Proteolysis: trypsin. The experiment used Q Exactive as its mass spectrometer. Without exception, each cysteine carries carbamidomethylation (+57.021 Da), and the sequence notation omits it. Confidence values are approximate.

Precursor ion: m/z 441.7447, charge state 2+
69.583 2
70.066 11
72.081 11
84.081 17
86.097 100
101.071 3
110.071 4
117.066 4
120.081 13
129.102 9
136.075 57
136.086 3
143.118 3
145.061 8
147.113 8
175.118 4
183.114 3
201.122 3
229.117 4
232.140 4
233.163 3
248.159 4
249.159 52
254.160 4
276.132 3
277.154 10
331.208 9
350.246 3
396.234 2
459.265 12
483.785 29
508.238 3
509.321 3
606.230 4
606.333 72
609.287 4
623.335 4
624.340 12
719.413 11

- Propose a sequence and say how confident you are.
  YLFQVGR, probability 0.99

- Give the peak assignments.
  72.081 Imm-V, 86.097 Imm-L/I, 101.071 Imm-Q, 120.081 Imm-F, 136.075 Imm-Y, 175.118 y1, 232.140 y2, 249.159 a2, 276.132 FQ internal, 277.154 b2, 331.208 y3, 459.265 y4, 606.333 y5, 719.413 y6

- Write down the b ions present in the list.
  b2.

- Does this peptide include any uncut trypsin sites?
  There are none.

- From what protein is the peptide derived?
  ESX secretion-associated protein EspG (RAM_46580, A0A9R0P7W9), residues 217 to 223.